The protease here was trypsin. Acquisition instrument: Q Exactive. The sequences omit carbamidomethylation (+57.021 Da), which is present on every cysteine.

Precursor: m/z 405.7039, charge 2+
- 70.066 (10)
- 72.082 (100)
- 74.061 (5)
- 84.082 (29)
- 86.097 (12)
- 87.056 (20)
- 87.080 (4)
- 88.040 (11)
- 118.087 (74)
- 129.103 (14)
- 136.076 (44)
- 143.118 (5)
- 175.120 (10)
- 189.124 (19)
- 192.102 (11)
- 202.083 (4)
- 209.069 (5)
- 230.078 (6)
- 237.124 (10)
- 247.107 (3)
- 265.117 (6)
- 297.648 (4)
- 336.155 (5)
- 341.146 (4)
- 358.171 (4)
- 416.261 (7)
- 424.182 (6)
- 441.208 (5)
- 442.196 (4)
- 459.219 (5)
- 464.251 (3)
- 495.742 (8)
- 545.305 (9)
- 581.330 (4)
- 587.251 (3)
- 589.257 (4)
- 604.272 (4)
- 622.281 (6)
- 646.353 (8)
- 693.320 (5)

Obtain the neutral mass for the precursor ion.
A neutral mass of 809.393 Da follows from (m/z − 1.00728) × 2.

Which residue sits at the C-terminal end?
Residue: valine (V).

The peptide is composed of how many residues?
The peptide has 7 residues.

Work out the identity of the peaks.
72.08: Imm-V, 118.09: y1, 136.08: Imm-Y, 84.08: Imm-K-NH3, 87.06: a1, 189.12: y2, 88.04: Imm-D, 237.12: int. TY-CO, 265.12: int. TY, 622.28: b5, 230.08: b2, 459.22: b4, 336.16: int. TYA, 441.21: b4-H2O, 693.32: b6, 74.06: Imm-T, 341.15: b3-NH3, 604.27: b5-H2O, 442.20: b4-NH3, 581.33: y5, 358.17: b3, 202.08: a2, 464.25: int. KTYA, 247.11: int. TY-H2O

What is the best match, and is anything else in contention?
NDKTYAV
Probability: 98%
Alternatives: nothing close